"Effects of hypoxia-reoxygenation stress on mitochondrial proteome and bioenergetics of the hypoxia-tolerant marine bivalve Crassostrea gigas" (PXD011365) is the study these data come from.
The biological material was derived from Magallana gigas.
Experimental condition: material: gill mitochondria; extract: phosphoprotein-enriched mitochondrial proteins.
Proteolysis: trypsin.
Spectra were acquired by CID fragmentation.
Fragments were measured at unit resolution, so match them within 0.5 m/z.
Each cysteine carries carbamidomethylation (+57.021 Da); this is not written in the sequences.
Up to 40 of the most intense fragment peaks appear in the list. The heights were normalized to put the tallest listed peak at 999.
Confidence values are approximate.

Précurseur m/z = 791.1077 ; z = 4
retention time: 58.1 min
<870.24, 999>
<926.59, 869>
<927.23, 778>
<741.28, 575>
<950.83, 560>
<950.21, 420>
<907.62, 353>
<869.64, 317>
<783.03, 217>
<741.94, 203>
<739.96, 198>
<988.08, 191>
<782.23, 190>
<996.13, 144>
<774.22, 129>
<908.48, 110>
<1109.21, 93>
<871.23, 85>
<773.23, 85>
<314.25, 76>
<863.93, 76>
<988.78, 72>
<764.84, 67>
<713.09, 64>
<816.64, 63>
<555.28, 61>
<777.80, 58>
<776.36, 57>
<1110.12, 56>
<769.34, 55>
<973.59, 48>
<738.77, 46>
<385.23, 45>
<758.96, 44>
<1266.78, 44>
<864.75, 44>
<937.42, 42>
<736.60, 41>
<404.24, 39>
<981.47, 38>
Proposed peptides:
- AELAGICDDPSEEKPAKENEASSAEN[Deamidated]GDVK (prob. 0.70)
Measured neutral mass: 3160.402 Da
Assigned peaks:
314.25	b3
385.23	b4
555.28	b6
739.96	y14^2 or y21^3
816.64	y23^3
869.64	y24^3
907.62	y9 or y25^3
926.59	y26^3
950.21	y27^3
988.08	y28^3
1109.21	y21^2